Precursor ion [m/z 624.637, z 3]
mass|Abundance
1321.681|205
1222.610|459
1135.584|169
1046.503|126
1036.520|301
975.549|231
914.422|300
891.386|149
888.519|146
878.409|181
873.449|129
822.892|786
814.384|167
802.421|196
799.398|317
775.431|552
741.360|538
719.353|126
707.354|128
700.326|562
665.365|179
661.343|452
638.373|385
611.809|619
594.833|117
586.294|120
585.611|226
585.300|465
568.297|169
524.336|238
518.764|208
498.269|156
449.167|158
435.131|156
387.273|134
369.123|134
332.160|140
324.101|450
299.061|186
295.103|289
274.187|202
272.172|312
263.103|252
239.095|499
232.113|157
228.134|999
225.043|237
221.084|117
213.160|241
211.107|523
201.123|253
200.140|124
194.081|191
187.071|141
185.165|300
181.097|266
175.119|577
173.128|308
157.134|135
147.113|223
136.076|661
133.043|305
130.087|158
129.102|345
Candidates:
1) VQYC[Carbamidomethyl]VSC[Carbamidomethyl]SIHNHIVR (99%)
Modified residues: carbamidomethylation on C4 and carbamidomethylation on C7
Monoisotopic mass: 1870.8931 Da
Intensity explained: 57%
Cleavages seen: 13 of 14
Protein's organism: Giardia duodenalis
Neutral mass: 1870.889 Da
Stretches of unproven order: V1-Q2
Peak annotations: 175.12 y1 | 274.19 y2 | 387.27 y3 | 524.34 y4 | 638.37 y5 | 775.43 y6 | 888.52 y7 | 975.55 y8 | 1135.58 y9 | 568.30 y9^2 | 1222.61 y10 | 611.81 y10^2 | 1321.68 y11 | 661.34 y11^2 | 741.36 y12^2 | 822.89 y13^2 | 228.13 b2 | 814.38 y13-NH3^2 | 878.41 y14-NH3^2 | 211.11 b2-NH3 | 200.14 a2 | 173.13 int. SI-CO | 185.17 int. IV-CO | 201.12 int. SI | 213.16 int. IV | 324.10 int. YC[Carbamidomethyl] | 133.04 imm. C(cam) | 136.08 imm. Y

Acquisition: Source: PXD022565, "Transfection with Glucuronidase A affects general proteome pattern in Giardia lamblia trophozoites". The analysed material came from Giardia duodenalis assemblage B. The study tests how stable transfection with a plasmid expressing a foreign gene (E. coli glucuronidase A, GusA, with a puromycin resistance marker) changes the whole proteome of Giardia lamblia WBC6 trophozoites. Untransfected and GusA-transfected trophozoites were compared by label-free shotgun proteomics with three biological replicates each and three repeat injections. Recorded for this sample: strain: WBC6; material: trophozoites; genotype: wild type (untransfected); medium: modified TYI-S-33. The sample was digested using trypsin. Instrument: Q Exactive HF, HCD.